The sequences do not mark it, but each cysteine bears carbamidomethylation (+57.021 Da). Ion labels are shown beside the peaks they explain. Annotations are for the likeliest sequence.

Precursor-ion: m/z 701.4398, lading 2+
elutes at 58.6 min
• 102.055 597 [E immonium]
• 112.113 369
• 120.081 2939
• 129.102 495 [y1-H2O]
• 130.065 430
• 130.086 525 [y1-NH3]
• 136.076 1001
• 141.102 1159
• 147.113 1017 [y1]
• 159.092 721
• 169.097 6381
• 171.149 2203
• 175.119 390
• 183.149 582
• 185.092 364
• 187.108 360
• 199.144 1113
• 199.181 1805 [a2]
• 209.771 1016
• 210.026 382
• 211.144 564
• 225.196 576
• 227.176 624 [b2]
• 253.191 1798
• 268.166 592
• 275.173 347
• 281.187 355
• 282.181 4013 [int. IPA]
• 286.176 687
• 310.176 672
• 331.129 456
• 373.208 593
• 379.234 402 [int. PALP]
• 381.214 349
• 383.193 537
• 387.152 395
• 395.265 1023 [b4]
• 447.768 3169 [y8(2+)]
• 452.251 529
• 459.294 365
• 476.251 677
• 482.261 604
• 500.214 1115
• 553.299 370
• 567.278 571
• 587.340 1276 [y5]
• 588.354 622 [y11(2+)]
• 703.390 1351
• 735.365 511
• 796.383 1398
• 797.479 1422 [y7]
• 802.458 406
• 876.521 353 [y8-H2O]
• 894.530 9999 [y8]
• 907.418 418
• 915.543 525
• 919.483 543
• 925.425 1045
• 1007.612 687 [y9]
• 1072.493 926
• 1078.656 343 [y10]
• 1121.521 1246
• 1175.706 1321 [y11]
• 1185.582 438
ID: IIPALPPLPLTEK [99%]
PTMs: none
Calculated monoisotopic mass: 1400.8643 Da
Precursor error: +0.5 ppm
Intensity explained: 42%
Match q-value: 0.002
Protein's organism: Synechocystis sp.
Order not shown by the fragments: P7-L8, P9-E12

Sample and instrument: Taxon: Synechocystis sp. PCC 6803 substr. GT-I. Experimental condition: strain: PCC 6803 substrain GT-I; material: cells; medium: BG-11; setting: turbidostat photobioreactor, artificial day-night light regime, 7% CO2. Proteins were proteolysed with trypsin. Mass spectrometer: Q Exactive HF. Fragmentation method: HCD.